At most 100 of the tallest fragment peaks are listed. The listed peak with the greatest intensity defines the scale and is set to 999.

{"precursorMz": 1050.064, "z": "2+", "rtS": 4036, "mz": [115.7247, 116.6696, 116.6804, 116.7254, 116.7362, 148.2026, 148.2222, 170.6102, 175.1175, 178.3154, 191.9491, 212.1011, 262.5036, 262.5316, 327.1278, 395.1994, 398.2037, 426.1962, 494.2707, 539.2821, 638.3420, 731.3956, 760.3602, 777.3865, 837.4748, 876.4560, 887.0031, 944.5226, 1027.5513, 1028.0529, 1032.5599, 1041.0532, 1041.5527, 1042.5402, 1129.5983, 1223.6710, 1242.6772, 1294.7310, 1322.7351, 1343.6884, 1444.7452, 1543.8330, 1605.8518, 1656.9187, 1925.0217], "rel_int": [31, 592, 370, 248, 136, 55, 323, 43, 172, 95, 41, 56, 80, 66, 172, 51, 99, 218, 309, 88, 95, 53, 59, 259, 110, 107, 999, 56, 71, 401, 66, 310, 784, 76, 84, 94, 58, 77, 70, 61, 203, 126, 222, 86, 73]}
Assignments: y1 at 175.12 | b2 at 212.10 | b3 at 327.13 | y3 at 395.20 | a4 at 398.20 | b4 at 426.20 | y4 at 494.27 | b5 at 539.28 | b6 at 638.34 | y13^2 at 731.40 | y7-17 at 760.36 | y7 at 777.39 | y15^2 at 837.47 | y8 at 876.46 | y16^2 at 887.00 | y17^2 at 944.52 | y9 at 1032.56 | parent-18^2 at 1041.05 | parent-17^2 at 1041.55 | b11 at 1223.67 | y11-17 at 1242.68 | b12 at 1322.74 | y12-17 at 1343.69 | y13-17 at 1444.75 | y14-17 at 1543.83 | b15 at 1605.85 | y15-17 at 1656.92 | b18 at 1925.02
Likeliest peptide: PNDVLVTTINRVPGEVGYR
Chance of being right: 0.99
Lower-ranked matches: none in contention
Modified residues: none
Calculated mass: 2098.1171 Da
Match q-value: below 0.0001
Neutral mass: 2098.113 Da
Cleavage: one end was not made by the enzyme
Residues whose order the peaks leave open: P1-N2, T7-N10, P13-E15, G17-Y18

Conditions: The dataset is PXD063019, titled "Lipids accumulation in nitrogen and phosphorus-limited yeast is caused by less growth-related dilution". The study covers Yarrowia lipolytica and Rhodotorula toruloides. The sample: strain: IFO0880; material: cells; method: label-free data-dependent acquisition, Orbitrap Fusion Lumos. The enzyme used for digestion was trypsin. Ion dissociation was performed by HCD.